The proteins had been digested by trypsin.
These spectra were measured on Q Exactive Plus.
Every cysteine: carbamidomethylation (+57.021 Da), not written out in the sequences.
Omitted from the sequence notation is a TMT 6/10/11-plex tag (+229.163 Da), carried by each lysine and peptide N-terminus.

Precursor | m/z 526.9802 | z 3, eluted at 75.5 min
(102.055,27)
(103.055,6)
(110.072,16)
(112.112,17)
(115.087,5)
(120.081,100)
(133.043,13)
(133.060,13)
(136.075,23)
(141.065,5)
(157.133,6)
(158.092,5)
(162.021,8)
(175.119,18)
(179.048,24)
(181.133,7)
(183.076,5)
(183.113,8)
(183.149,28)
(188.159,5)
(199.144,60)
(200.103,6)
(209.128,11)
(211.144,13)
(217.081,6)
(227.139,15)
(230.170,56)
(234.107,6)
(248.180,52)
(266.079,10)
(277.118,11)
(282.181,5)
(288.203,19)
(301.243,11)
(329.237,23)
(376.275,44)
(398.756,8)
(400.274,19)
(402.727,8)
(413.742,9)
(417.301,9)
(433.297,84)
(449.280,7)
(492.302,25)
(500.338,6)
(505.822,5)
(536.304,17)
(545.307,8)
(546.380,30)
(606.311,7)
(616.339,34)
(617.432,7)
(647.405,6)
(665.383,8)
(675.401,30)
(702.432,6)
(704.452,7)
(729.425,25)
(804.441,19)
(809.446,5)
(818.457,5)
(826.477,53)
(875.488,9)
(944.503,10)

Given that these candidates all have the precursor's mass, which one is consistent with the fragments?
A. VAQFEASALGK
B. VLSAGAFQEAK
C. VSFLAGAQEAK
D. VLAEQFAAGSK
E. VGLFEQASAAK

A
Totals of matched b and y ions: 9 for A, 2 for B, 2 for C, 2 for D and 2 for E.

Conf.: very high, 99%
Fragment matches:
| m/z | ion |
|---|---|
| 120.081 | immonium F |
| 433.297 | y2 |
| 230.170 | tag ion |
| 376.275 | y1 |
| 675.401 | b4 |
| 546.380 | y3 |
| 102.055 | immonium E |
| 329.237 | b1 |
| 400.274 | b2 |
| 804.441 | b5 |
| 301.243 | a1 |
| 944.503 | b7-H2O |
| 875.488 | b6 |
| 704.452 | y5 |
| 500.338 | a3 |
| 647.405 | a4 |